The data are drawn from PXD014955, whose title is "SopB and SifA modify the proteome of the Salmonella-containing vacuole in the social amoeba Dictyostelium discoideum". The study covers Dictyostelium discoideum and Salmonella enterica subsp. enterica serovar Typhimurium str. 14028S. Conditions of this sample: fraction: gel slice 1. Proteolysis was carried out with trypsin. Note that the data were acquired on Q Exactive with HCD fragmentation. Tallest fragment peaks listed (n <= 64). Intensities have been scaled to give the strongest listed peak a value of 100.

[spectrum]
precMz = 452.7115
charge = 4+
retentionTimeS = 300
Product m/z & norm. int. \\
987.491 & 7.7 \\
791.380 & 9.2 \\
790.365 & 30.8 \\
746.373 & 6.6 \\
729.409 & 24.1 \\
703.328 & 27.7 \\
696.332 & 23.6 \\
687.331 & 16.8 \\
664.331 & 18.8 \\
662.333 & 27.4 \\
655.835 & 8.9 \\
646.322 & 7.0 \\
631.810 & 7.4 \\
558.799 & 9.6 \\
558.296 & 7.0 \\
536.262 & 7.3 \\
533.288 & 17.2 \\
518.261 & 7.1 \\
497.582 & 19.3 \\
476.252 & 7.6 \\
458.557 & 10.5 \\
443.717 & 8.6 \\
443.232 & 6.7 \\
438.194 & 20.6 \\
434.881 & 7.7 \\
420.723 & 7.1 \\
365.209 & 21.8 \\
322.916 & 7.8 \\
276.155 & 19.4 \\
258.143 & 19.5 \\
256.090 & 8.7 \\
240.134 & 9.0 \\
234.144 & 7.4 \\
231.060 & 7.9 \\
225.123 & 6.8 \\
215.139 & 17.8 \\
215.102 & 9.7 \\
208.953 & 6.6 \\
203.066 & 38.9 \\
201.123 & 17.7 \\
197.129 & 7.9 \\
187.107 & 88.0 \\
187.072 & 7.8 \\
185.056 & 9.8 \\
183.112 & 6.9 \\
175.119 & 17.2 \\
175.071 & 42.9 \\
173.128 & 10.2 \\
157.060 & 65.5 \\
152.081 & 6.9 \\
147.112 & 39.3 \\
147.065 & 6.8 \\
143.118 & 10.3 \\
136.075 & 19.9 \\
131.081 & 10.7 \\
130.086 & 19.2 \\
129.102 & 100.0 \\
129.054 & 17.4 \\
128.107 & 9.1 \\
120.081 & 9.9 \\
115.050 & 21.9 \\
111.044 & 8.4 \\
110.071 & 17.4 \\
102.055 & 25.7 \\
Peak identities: y1 +K at 147.112; y2 +E at 276.155; y4 +KE at 533.288; y6 +PV at 729.409; y6++ at 365.209; y8 +EE at 987.491; y9++ +K at 558.296; y10++ +M[Oxidation] at 631.810; y11++ +E at 696.332; y12+++ +V at 497.582; b2 +SD at 203.066; y1-H2O at 129.102; y1-NH3 at 130.086; y2-H2O at 258.143; y7-H2O++ at 420.723; y11-CH4SO++ at 664.331; y11-H2O++ at 687.331; b2-H2O at 185.056; a2 at 175.071; imm(E) at 102.055; y9++ iso1 at 558.799
Proposed peptides:
1. SDDVEM[Oxidation]KEEPVKEEK - 0.99
PTMs: oxidation on M6
Precursor error: -1.3 ppm
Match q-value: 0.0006
Organism: Dictyostelium discoideum
Neutral mass: 1806.817 Da
Order taken from the database: S1-D2, P10-V11, K12-E13